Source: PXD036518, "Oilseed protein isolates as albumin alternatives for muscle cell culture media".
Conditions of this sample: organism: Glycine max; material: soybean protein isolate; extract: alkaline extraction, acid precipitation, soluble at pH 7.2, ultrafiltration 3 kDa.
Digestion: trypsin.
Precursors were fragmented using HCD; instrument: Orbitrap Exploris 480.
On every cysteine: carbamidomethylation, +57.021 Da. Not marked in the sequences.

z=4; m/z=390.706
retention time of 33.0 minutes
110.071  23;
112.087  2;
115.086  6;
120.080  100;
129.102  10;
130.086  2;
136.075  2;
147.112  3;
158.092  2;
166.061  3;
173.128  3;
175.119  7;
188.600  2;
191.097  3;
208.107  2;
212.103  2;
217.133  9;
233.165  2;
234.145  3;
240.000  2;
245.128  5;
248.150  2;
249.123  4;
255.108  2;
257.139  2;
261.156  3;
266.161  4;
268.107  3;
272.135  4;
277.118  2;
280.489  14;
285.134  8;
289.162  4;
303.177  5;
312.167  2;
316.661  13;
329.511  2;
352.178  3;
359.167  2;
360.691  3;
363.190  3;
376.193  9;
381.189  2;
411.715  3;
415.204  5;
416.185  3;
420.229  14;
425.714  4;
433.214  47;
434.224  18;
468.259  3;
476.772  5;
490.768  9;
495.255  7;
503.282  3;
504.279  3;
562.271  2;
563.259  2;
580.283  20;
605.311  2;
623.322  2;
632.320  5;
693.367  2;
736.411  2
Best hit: HKN(+0.98)KNPFLFGSNR
Conf.: good
Other candidates: HKNKN(+0.98)PFLFGSNR [speculative]
Too few site-determining ions to place the modification firmly.
Elemental formula: C70H106N22O19
Calculated mass: 1558.8005 Da
Share of listed intensity explained: 69%
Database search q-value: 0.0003
Observed mass: 1558.795 Da
Residues whose order the peaks leave open: H1-K2, K4-N5
Identified fragments (first sequence): 110.07: imm. H, 112.09: imm. R-NH3, 120.08: imm. F, 158.09: y1-NH3, 175.12: y1, 188.60: y3(2+), 191.10: b3(2+), 208.11: y4-H2O(2+), 212.10: internal-NP, 217.13: internal-PF-CO, 245.13: internal-PF, 248.15: b2-H2O, 266.16: b2, 272.14: y2-NH3, 289.16: y2, 312.17: b5(2+), 352.18: b6-NH3(2+), 359.17: y3-NH3, 360.69: b6(2+), 376.19: y3, 381.19: b3, 411.72: y7-H2O(2+), 415.20: y4-H2O, 416.19: y4-NH3, 425.71: b7-NH3(2+), 433.21: y4, 434.22: b7(2+), 490.77: b8(2+), 562.27: y5-H2O, 563.26: y5-NH3, 580.28: y5, 605.31: b5-H2O, 623.32: b5, 693.37: y6